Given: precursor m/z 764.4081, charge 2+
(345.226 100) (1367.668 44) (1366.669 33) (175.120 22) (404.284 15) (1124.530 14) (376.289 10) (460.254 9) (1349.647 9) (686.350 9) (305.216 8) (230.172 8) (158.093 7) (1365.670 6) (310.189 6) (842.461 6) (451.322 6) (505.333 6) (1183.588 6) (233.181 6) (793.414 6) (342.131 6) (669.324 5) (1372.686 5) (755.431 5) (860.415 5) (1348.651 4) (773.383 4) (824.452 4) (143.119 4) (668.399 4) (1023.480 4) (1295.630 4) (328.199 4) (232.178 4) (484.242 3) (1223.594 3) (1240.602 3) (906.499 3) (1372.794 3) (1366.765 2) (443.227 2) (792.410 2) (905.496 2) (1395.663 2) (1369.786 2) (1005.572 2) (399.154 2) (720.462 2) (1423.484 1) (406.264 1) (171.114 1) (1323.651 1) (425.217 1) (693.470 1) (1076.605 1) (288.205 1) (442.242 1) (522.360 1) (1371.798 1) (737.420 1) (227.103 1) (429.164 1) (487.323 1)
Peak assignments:
345.226	y3+
175.120	y1+
404.284	b1+
1124.530	y10+
376.289	a1+
460.254	y4+
686.350	y6+
305.216	intact tag
158.093	y1-NH3+
842.461	b5+
505.333	b2+
1183.588	b8+
342.131	internal PED
669.324	y6-NH3+
755.431	b4+
860.415	y8+
773.383	y7+
824.452	b5-H2O+
143.119	internal GI-CO
668.399	b3+
1023.480	y9+
328.199	y3-NH3+
1240.602	b9+
443.227	y4-NH3+
399.154	internal PEDG
171.114	internal GI
288.205	y2+
442.242	y4-H2O+
737.420	b4-H2O+
227.103	internal PE
429.164	internal SPED
487.323	b2-H2O+
Sequence: (+304.21)-VTYSSPEDGIR
Reliability: confident, 99%
Backbone bonds with an ion: 9 of 10
Observed mass: 1526.802 Da

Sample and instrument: The sample was sourced from Mus musculus. Sample details: run type: fraction series; material: white adipose tissue; fraction: basic pH reverse phase fraction 19. Proteolytic enzyme: trypsin. Mass spectrometer: Q Exactive HF. Fragmentation method: HCD.